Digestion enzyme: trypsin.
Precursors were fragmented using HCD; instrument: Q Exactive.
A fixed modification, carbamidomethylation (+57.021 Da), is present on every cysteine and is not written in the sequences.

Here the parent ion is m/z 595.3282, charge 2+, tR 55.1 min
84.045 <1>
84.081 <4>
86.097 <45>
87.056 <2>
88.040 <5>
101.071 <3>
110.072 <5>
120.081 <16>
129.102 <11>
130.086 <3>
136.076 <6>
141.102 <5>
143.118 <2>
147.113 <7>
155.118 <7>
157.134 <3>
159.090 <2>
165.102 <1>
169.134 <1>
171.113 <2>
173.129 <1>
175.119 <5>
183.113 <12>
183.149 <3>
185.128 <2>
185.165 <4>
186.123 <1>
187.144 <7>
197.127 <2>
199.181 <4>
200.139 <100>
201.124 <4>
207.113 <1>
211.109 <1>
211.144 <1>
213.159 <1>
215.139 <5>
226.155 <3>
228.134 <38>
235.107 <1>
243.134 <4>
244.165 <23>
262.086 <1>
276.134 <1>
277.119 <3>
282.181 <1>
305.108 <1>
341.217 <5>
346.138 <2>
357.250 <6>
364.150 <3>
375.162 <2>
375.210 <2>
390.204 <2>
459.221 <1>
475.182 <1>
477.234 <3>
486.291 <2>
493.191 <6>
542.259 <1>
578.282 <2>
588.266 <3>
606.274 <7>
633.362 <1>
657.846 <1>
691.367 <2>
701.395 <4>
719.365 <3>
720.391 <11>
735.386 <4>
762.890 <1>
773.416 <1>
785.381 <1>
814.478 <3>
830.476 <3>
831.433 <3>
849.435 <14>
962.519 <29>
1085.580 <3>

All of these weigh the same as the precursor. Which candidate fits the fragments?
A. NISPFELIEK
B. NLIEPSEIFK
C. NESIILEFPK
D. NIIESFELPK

(D)
In terms of matched b and y ions, the counts are 3 for A, 6 for B, 3 for C and 10 for D.

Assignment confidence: very high
Fragment ions: 200.139 -> a2 | 86.097 -> immonium L/I | 228.134 -> b2 | 962.519 -> y8 | 244.165 -> y2 | 120.081 -> immonium F | 849.435 -> y7 | 720.391 -> y6 | 129.102 -> y1-H2O | 147.113 -> y1 | 357.250 -> y3 | 493.191 -> int ESFE | 341.217 -> b3 | 215.139 -> int IE-CO | 243.134 -> int IE | 84.081 -> immonium K-NH3 | 364.150 -> int ESF | 226.155 -> y2-H2O | 130.086 -> y1-NH3 | 477.234 -> int IESF | 277.119 -> int FE | 183.149 -> int LP-CO | 390.204 -> int FEL | 486.291 -> y4 | 87.056 -> a1 | 346.138 -> int ESF-H2O | 633.362 -> y5 | 211.144 -> int LP | 84.045 -> immonium E-H2O | 211.109 -> b2-NH3 | 207.113 -> int SF-CO | 235.107 -> int SF